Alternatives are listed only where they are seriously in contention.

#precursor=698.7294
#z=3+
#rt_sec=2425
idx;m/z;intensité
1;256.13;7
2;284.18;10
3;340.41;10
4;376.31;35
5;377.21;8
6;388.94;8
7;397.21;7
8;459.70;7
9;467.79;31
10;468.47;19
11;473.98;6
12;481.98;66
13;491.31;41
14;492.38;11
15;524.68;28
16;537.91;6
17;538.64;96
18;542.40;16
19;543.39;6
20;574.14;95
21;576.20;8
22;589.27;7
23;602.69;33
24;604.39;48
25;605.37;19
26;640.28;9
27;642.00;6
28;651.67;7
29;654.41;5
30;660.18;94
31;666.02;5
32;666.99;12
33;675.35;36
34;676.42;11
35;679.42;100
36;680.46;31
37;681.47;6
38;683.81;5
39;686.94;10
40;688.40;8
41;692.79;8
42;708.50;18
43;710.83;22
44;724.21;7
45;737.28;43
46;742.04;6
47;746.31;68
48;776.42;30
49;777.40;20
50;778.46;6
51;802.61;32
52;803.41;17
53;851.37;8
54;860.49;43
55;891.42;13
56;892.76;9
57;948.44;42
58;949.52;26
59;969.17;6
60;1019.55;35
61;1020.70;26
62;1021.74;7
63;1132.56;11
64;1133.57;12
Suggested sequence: (tmt)-ALQHPWIAGDTALDK(tmt), firm
Modifications: a TMT 6/10/11-plex tag on the N-terminus and a TMT 6/10/11-plex tag on K15
Chemical formula: C90[13C]8H154N22[15N]2O26
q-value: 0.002
Specificity: one end was not made by the enzyme
Order taken from the database: A1-Q3, P5-W6, D10-T11
Explained peaks: 679.42 is b4 | 538.64 is b7²⁺ | 574.14 is b8²⁺ | 660.18 is y10²⁺ or b10²⁺ | 746.31 is b12²⁺ | 481.98 is b6²⁺ | 604.39 is y3 | 948.44 is y7 | 491.31 is y2 | 675.35 is y4 | 1019.55 is y8 | 376.31 is y1 | 602.69 is b9²⁺ | 802.61 is b13²⁺ | 680.46 is b4 iso1 | 776.42 is b5 or y5 | 949.52 is y7 iso1 | 1020.70 is y8 iso1 | 710.83 is b11²⁺ | 605.37 is y3 iso1 | 708.50 is y11²⁺ | 542.40 is b3 | 891.42 is y6 | 676.42 is y4 iso1 | 492.38 is y2 iso1 | 1132.56 is y9 | 340.41 is b4²⁺ | 388.94 is b5²⁺ or y5²⁺ | 692.79 is p-H2O³⁺ | 377.21 is y1 iso1 | 543.39 is b3 iso1

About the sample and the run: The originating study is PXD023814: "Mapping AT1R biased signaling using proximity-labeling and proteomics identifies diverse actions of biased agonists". The sample was prepared from Homo sapiens. Sample conditions: material: cells (streptavidin-enriched proximity-labeled proteins); genotype: doxycycline-inducible AT1R-APEX overexpression; extract: biotin-streptavidin enrichment; method: TMT multiplexed labeling, Orbitrap. Enzyme used for proteolysis: trypsin. Fragmented by CID. Fragment tolerance: 0.5 m/z.